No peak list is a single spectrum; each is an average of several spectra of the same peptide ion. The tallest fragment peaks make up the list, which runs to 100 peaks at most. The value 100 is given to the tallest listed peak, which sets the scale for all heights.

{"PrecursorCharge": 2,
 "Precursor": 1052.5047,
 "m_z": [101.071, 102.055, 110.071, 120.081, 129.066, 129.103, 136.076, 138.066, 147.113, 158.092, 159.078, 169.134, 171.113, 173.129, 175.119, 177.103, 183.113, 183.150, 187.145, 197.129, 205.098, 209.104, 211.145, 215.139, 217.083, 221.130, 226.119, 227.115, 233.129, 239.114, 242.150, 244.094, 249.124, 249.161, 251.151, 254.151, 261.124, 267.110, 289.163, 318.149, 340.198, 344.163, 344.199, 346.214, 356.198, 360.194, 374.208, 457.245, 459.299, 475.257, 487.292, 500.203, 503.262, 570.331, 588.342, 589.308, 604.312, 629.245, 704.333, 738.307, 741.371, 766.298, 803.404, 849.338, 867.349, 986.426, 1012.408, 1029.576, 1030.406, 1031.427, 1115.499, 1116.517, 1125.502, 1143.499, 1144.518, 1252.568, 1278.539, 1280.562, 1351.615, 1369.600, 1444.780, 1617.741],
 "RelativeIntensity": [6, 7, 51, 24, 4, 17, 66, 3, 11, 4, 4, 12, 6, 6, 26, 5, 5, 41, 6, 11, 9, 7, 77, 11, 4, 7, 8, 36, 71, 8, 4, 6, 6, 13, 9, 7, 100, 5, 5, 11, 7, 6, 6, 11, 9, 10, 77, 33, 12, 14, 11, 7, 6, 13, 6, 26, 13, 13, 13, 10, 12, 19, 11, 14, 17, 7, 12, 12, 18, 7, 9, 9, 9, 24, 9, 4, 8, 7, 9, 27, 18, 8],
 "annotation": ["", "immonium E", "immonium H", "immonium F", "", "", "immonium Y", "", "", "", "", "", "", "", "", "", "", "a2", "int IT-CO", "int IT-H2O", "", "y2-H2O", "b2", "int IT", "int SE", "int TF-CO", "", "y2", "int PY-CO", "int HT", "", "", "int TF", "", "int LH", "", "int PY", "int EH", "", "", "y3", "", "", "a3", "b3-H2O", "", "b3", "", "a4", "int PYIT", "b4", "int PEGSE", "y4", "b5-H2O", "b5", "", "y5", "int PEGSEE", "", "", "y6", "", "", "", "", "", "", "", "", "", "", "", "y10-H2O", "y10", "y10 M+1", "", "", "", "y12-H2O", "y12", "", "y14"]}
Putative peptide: LPYITFPEGSEEHTYLHA [secure]
Share of listed intensity explained: 65%
From protein: Pyruvate dehydrogenase E1 component (aceE, P0AFG8)
Residues: 437-454
Taxon: Escherichia coli
Order not fixed by the main ion series: L1-P2, P7-E8, G9-E12, H17-A18

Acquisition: This sample is of Escherichia coli origin. Fragmentation | HCD.